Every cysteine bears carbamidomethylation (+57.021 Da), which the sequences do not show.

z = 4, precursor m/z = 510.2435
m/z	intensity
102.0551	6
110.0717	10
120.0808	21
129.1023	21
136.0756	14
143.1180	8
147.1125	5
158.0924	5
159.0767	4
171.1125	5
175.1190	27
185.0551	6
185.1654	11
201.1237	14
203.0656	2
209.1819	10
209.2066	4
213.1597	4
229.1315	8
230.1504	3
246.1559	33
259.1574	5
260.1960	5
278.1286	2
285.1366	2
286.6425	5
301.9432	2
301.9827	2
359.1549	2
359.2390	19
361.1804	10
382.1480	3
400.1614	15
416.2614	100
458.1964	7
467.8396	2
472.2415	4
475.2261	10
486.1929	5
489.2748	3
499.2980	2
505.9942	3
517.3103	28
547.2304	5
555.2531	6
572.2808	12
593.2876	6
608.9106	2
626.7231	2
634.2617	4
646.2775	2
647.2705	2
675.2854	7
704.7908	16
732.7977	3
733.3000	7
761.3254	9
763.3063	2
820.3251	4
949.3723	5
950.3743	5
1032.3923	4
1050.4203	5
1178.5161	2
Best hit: FDHFSEGETKN[+0.9840]DLTGLAR
Estimated confidence: 75%
Other candidates: none close
Neutral mass: 2036.945 Da
Annotation: 102.0551 (imm E) | 110.0717 (imm H) | 120.0808 (imm F) | 143.1180 (internal GL-CO) | 158.0924 (y1-NH3+) | 159.0767 (internal TG) | 171.1125 (internal GL) | 175.1190 (y1+) | 229.1315 (y2-NH3+) | 230.1504 (internal TK) | 246.1559 (y2+) | 259.1574 (y5++) | 285.1366 (internal HF) | 359.1549 (internal KN[+0.9840]D) | 359.2390 (y3+) | 382.1480 (b3-H2O+) | 400.1614 (b3+) | 416.2614 (y4+) | 472.2415 (internal KN[+0.9840]DL) | 499.2980 (y5-H2O+) | 505.9942 (p-NH3++++) | 517.3103 (y5+) | 547.2304 (b4+) | 634.2617 (b5+) | 647.2705 (b11++) | 704.7908 (b12++) | 761.3254 (b13++) | 763.3063 (b6+) | 820.3251 (b7+) | 949.3723 (b8+) | 950.3743 (b8+ isotope) | 1032.3923 (b9-H2O+) | 1050.4203 (b9+) | 1178.5161 (b10+)

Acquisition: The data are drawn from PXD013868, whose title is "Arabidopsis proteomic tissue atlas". Taxon: Arabidopsis thaliana. Experimental condition: strain: Columbia-0; genotype: wild type. Protease for the digest: trypsin. Fragmentation: HCD; instrument: Q Exactive HF.